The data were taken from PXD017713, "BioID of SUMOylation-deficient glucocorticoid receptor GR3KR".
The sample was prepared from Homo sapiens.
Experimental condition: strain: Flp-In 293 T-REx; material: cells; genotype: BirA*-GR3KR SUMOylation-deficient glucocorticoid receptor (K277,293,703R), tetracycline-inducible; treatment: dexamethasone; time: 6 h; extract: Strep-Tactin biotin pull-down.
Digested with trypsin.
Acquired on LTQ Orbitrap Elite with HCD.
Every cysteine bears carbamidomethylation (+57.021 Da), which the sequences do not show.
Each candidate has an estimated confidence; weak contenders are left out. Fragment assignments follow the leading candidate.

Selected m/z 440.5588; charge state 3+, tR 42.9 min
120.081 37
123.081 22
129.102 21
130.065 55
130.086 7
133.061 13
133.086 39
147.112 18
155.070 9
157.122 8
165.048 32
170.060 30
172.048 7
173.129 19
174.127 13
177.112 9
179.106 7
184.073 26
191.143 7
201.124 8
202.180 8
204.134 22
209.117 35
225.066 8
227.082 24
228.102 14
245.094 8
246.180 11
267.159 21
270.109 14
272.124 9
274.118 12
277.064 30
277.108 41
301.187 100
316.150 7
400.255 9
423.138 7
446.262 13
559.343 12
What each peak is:
- 147.11: y1
- 204.13: y2
- 301.19: y3
- 400.26: y4
- 129.10: y1-H2O
- 130.09: y1-NH3
- 274.12: a2
- 272.12: internal GVD
- 120.08: imm F
Likeliest peptide: DWGVDVFTVPGK (prob. 90%)
Calculated mass: 1318.6558 Da; Precursor mass error: -0.9 ppm; Cleavages seen: 4 of 11; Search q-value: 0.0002; Taxon: Escherichia coli; Neutral mass: 1318.655 Da